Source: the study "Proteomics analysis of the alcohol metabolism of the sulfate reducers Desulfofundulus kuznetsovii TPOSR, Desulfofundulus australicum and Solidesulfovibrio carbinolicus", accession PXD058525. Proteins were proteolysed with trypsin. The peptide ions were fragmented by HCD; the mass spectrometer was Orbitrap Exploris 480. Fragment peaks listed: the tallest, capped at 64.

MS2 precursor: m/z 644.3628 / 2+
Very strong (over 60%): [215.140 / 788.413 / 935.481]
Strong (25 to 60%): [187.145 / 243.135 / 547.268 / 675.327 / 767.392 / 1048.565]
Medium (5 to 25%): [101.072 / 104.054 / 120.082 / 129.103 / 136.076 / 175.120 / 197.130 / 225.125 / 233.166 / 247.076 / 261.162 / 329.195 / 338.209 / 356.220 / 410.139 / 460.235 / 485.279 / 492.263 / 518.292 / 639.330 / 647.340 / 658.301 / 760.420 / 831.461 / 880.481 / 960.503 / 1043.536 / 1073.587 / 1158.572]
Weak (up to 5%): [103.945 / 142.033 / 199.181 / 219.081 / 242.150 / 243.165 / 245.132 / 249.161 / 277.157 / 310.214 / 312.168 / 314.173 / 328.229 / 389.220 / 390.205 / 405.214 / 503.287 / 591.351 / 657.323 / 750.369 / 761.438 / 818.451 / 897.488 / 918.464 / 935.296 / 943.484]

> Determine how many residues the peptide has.
Its length is 11 residues.

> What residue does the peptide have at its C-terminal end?
Arginine (R)

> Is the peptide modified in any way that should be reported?
No, none.

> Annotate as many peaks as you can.
175.120 y1 +R
405.214 y3 +TE
518.292 y4 +I
647.340 y5 +E
760.420 y6 +L
831.461 y7 +A
960.503 y8 +E
1073.587 y9 +L
215.140 b2 +TL
328.229 b3 +L
943.484 y8-NH3
197.130 b2-H2O
310.214 b3-H2O
187.145 a2
314.173 int. LEA
338.209 int. LLE-H2O
356.220 int. LLE

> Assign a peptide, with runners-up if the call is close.
TLLEALEITER
How sure: 99%
Other candidates: n/a
Probably co-isolated: MDYLQFSVMR, 2+, precursor 645.31. Ions: b2 247.076, b3 410.139, y4 492.263, y5 639.330, y6 767.392, y7 880.481, y8 1043.536, y9 1158.572